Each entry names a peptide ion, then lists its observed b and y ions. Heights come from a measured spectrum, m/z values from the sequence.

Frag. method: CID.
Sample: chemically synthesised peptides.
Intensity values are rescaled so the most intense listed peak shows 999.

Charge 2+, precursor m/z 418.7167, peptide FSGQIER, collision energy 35
m=175.119 h=116 <y1>, m=235.108 h=361 <b2>, m=273.156 h=16 <y4 2+>, m=292.129 h=9 <b3>, m=301.666 h=14 <y5 2+>, m=304.162 h=122 <y2>, m=345.182 h=21 <y6 2+>, m=417.246 h=1 <y3>,
m=533.272 h=42 <b5>, m=545.304 h=69 <y4>, m=602.326 h=999 <y5>, m=662.314 h=35 <b6>, m=689.358 h=271 <y6>

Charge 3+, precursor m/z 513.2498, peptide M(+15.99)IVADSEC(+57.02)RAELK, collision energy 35
m=147.113 h=2 <y1>, m=195.123 h=1 <y3 2+>, m=260.197 h=110 <y2>, m=261.127 h=98 <b2>, m=308.692 h=5 <y5 2+>, m=360.195 h=125 <b3>, m=388.708 h=72 <y6 2+>, m=431.232 h=16 <b4>,
m=453.229 h=10 <y7 2+>, m=460.277 h=9 <y4>, m=496.745 h=189 <y8 2+>, m=539.736 h=4 <b9 2+>, m=546.259 h=28 <b5>, m=554.259 h=87 <y9 2+>, m=575.255 h=23 <b10 2+>, m=589.777 h=427 <y10 2+>,
m=633.291 h=5 <b6>, m=639.311 h=999 <y11 2+>, m=639.776 h=689 <b11 2+>, m=695.853 h=114 <y12 2+>, m=696.318 h=114 <b12 2+>, m=762.334 h=8 <b7>, m=776.408 h=4 <y6>, m=905.451 h=1 <y7>,
m=922.365 h=1 <b8>, m=992.483 h=1 <y8>, m=1107.510 h=1 <y9>, m=1178.547 h=1 <y10>, m=1278.545 h=1 <b11>

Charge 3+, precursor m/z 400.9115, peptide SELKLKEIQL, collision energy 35
m=132.102 h=88 <y1>, m=217.082 h=137 <b2>, m=229.634 h=3 <b4 2+>, m=260.160 h=7 <y2>, m=286.176 h=3 <b5 2+>, m=330.166 h=20 <b3>, m=350.224 h=6 <b6 2+>, m=372.237 h=11 <y6 2+>,
m=373.245 h=6 <y3>, m=414.745 h=5 <b7 2+>, m=436.284 h=5 <y7 2+>, m=458.261 h=11 <b4>, m=471.287 h=80 <b8 2+>, m=492.826 h=163 <y8 2+>, m=502.287 h=1 <y4>, m=535.316 h=999 <b9 2+>,
m=557.348 h=9 <y9 2+>, m=571.345 h=8 <b5>, m=630.382 h=2 <y5>, m=699.440 h=3 <b6>, m=743.466 h=2 <y6>, m=828.483 h=2 <b7>, m=941.567 h=2 <b8>

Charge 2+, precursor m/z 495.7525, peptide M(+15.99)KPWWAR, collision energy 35
m=175.119 h=14 <y1>, m=246.156 h=14 <y2>, m=276.138 h=147 <b2>, m=280.138 h=1 <b4 2+>, m=358.187 h=39 <y5 2+>, m=373.178 h=4 <b5 2+>, m=373.190 h=4 <b3>, m=408.697 h=2 <b6 2+>,
m=422.235 h=17 <y6 2+>, m=432.235 h=37 <y3>, m=559.270 h=8 <b4>, m=618.315 h=23 <y4>, m=715.367 h=999 <y5>, m=745.349 h=6 <b5>, m=816.386 h=16 <b6>, m=843.462 h=8 <y6>

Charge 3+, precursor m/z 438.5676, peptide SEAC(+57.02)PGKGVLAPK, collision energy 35
m=147.113 h=2 <y1>, m=217.082 h=188 <b2>, m=244.166 h=18 <y2>, m=288.119 h=18 <b3>, m=292.692 h=1 <y6 2+>, m=315.203 h=12 <y3>, m=356.739 h=12 <y7 2+>, m=365.663 h=1 <b7 2+>,
m=385.250 h=6 <y8 2+>, m=394.174 h=7 <b8 2+>, m=428.287 h=41 <y4>, m=433.777 h=15 <y9 2+>, m=448.150 h=8 <b4>, m=500.250 h=7 <b10 2+>, m=513.792 h=128 <y10 2+>, m=527.355 h=6 <y5>,
m=535.769 h=6 <b11 2+>, m=545.202 h=2 <b5>, m=549.310 h=999 <y11 2+>, m=584.295 h=29 <b12 2+>, m=584.377 h=29 <y6>, m=602.224 h=3 <b6>, m=613.832 h=62 <y12 2+>, m=712.472 h=4 <y7>,
m=730.319 h=2 <b7>, m=769.493 h=4 <y8>, m=787.340 h=3 <b8>, m=866.546 h=21 <y9>, m=886.409 h=2 <b9>, m=999.493 h=1 <b10>, m=1070.530 h=1 <b11>

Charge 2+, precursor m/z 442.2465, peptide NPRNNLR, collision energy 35
m=175.119 h=999 <y1>, m=212.103 h=91 <b2>, m=288.203 h=229 <y2>, m=298.649 h=286 <b5 2+>, m=336.699 h=449 <y5 2+>, m=355.191 h=274 <b6 2+>, m=368.204 h=479 <b3>, m=385.225 h=998 <y6 2+>,
m=402.246 h=446 <y3>, m=482.247 h=163 <b4>, m=516.289 h=826 <y4>, m=596.290 h=427 <b5>, m=672.390 h=33 <y5>, m=709.374 h=949 <b6>, m=769.443 h=26 <y6>